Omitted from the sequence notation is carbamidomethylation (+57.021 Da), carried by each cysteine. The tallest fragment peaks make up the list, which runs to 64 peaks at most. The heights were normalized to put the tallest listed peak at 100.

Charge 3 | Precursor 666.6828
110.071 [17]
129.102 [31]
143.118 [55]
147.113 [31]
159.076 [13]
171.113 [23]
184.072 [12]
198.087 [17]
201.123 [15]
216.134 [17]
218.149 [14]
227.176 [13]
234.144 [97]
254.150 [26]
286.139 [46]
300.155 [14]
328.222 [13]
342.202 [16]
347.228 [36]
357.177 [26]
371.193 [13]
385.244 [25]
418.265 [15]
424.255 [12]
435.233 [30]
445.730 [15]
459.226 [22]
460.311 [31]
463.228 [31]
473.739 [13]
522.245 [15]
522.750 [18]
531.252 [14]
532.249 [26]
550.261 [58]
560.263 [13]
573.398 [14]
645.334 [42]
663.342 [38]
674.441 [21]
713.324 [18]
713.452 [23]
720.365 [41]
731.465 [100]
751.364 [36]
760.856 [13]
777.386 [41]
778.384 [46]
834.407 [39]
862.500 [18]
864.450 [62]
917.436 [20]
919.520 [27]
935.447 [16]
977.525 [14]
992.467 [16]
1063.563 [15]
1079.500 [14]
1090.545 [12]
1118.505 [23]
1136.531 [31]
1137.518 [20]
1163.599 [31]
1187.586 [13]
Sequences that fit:
1) (pyro)-QLTHSLGGGTGSGMGTLLLSK (prob. 50%)
2) (pyro)-QLTHSLGGGTGSGMGTLLISK (prob. 50%)
The I/L forms fit the peaks equally well.
Explained peaks, taking the likeliest candidate: immonium H at 110.071 | y1-H2O at 129.102 | int(LG-CO) at 143.118 | y1 at 147.113 | int(GT) at 159.076 | int(LG) at 171.113 | int(SL) at 201.123 | y2-H2O at 216.134 | int(LL) at 227.176 | y2 at 234.144 | int(TLL) at 328.222 | y3 at 347.228 | int(GTLL) at 385.244 | a4 at 435.233 | b10-H2O++ at 459.226 | y4 at 460.311 | b4 at 463.228 | b12-H2O++ at 531.252 | b5-H2O at 532.249 | b5 at 550.261 | y5 at 573.398 | b6-H2O at 645.334 | b6 at 663.342 | y6 at 674.441 | b16++ at 713.324 | y7-H2O at 713.452 | b7 at 720.365 | y7 at 731.465 | b17-H2O++ at 760.856 | b8 at 777.386 | b9 at 834.407 | y8 at 862.500 | b10-H2O at 917.436 | y9 at 919.520 | b10 at 935.447 | b11 at 992.467 | b12 at 1079.500 | b13-H2O at 1118.505 | b13 at 1136.531

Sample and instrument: Organism: Homo sapiens. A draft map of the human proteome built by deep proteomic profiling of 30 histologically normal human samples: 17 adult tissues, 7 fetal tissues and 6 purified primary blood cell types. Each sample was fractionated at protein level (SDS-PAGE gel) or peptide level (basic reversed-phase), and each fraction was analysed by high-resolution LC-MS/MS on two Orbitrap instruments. Sample conditions: clinical group: histologically normal; time: adult; material: retina; extract: basic reversed-phase peptide fractionation; method: basic reversed-phase fractionation, LTQ Orbitrap Elite; fraction: 22. Tandem mass spectra were obtained by HCD.